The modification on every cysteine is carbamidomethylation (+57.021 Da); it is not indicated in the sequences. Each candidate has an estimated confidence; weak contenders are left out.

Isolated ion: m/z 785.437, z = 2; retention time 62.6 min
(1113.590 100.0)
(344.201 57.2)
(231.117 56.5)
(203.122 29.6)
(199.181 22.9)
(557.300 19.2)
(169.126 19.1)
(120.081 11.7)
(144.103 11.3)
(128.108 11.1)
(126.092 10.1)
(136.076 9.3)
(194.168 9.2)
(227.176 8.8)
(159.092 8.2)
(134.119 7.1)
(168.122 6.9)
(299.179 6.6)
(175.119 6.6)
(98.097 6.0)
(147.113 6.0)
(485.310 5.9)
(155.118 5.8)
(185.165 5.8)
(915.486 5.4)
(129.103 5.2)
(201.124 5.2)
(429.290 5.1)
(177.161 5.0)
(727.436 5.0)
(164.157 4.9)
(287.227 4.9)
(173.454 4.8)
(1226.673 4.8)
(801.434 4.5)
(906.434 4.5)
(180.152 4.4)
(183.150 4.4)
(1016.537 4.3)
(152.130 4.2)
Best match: VMLIPTNEELAIAR (99%)
Explained intensity: 62%
Bonds covered: 7 of 13
Measured neutral mass: 1568.859 Da
Order not shown by the fragments: V1-M2, E8-A13
Fragment ions:
(1113.590 100.0) (y10)
(344.201 57.2) (b3)
(231.117 56.5) (b2)
(203.122 29.6) (a2)
(199.181 22.9) (internal-LI-CO)
(557.300 19.2) (y10++)
(169.126 19.1) (?)
(120.081 11.7) (?)
(144.103 11.3) (?)
(128.108 11.1) (?)
(126.092 10.1) (?)
(136.076 9.3) (?)
(194.168 9.2) (?)
(227.176 8.8) (internal-LI)
(159.092 8.2) (?)
(134.119 7.1) (?)
(168.122 6.9) (?)
(299.179 6.6) (?)
(175.119 6.6) (y1)
(98.097 6.0) (?)
(147.113 6.0) (?)
(485.310 5.9) (?)
(155.118 5.8) (?)
(185.165 5.8) (?)
(915.486 5.4) (y8)
(129.103 5.2) (?)
(201.124 5.2) (?)
(429.290 5.1) (?)
(177.161 5.0) (?)
(727.436 5.0) (?)
(164.157 4.9) (?)
(287.227 4.9) (?)
(173.454 4.8) (?)
(1226.673 4.8) (y11)
(801.434 4.5) (y7)
(906.434 4.5) (?)
(180.152 4.4) (?)
(183.150 4.4) (?)
(1016.537 4.3) (y9)
(152.130 4.2) (?)

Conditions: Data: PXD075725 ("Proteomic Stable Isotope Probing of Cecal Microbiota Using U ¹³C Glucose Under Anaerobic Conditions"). Sample details: organism: mouse cecal microbiota; treatment: 100% U-13C glucose labelling; medium: deoxygenated M9 medium with 0.3 g/L sodium thioglycolate; setting: anaerobic incubation. Enzyme: trypsin. Fragmentation was carried out by HCD, with Orbitrap Fusion Lumos as the instrument.